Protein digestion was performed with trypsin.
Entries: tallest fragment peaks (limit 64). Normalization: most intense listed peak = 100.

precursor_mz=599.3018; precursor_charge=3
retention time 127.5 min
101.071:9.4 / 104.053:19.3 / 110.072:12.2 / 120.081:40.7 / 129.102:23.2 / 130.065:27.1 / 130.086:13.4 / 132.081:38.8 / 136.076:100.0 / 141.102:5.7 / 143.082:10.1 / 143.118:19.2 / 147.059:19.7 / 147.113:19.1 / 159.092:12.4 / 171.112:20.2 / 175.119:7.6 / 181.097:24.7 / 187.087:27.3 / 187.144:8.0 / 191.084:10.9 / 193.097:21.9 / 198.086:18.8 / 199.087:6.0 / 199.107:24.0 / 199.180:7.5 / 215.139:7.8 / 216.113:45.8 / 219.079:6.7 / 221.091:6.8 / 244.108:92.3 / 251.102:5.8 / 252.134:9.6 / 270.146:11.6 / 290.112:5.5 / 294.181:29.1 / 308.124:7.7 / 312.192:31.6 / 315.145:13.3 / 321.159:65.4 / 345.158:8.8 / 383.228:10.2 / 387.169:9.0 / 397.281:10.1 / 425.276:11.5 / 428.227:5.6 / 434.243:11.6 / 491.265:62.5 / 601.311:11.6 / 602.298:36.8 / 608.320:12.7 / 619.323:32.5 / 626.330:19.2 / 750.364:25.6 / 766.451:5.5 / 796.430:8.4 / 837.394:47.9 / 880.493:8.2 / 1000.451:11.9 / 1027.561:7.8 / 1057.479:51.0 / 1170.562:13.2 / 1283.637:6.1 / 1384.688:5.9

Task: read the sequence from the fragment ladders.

For precursor m/z 599.3018 and charge 3+: neutral mass 1794.884 Da.

y ions read from the C-terminal end; the starting point is water plus a proton (19.018):
y1 147.113: +128.095 = K
y? 321.159: +174.046 = tentatively S + S
y? 434.243: +113.084 = L/I
y? 491.265: +57.022 = G
y? 619.323: +128.058 = Q
y? 750.364: +131.041 = M
y? 837.394: +87.030 = S
y? 1000.451: +163.057 = Y
y? 1057.479: +57.028 = G
y? 1170.562: +113.083 = L/I
y? 1283.637: +113.075 = L/I
y? 1384.688: +101.051 = T
From the last y ion up to MH+: 411.20 = a stretch of undetermined residues

b series, N-terminal end first, starting from the mass of a proton (1.007):
b2 244.108: +243.101 = maybe D + Q, or E + N, or G + W; order not shown
b3 315.145: +71.037 = A
b? 626.330: +311.185 = a stretch of undetermined residues
b? 796.430: +170.100 = maybe A + V, or G + L/I; order not shown

From b 315.145, y 1384.688 and the neutral mass: 97.07 = P

These steps get as far as [243.101]APTLLGYSMQGL[174.046]K, leaving the gaps open. Mass does not tell L from I, so L stands for either.

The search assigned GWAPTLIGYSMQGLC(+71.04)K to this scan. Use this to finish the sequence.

Gap 243.101 -> GW (243.101)
Gap 174.046 -> C(+71.04) (174.046)
Its calculated mass is 1794.880 Da, and the precursor gives 1794.884.

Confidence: fairly confident, 90%
Matched peaks: imm Q (101.07), imm M (104.05), y1-H2O (129.10), y1-NH3 (130.09), imm Y (136.08), IG-CO internal (143.12), y1 (147.11), imm W (159.09), IG internal (171.11), PT-H2O internal (181.10), TL-CO internal (187.14), SM-CO internal (191.08), GY-CO internal (193.10), PT internal (199.11), TL internal (215.14), a2 (216.11), SM internal (219.08), GY internal (221.09), b2 (244.11), YS internal (251.10), APT-H2O internal (252.13), APT internal (270.15), GYS-H2O internal (290.11), PTL-H2O internal (294.18), GYS internal (308.12), PTL internal (312.19), b3 (315.15), y2 (321.16), GLC(+71.04) internal (345.16), APTL internal (383.23), PTLI internal (425.28), y3 (434.24), y4 (491.27), y5-NH3 (602.30), b6-H2O (608.32), y5 (619.32), b6 (626.33), y6 (750.36), b8 (796.43), y7 (837.39), y8 (1000.45), y9 (1057.48), y10 (1170.56), y11 (1283.64), y12 (1384.69)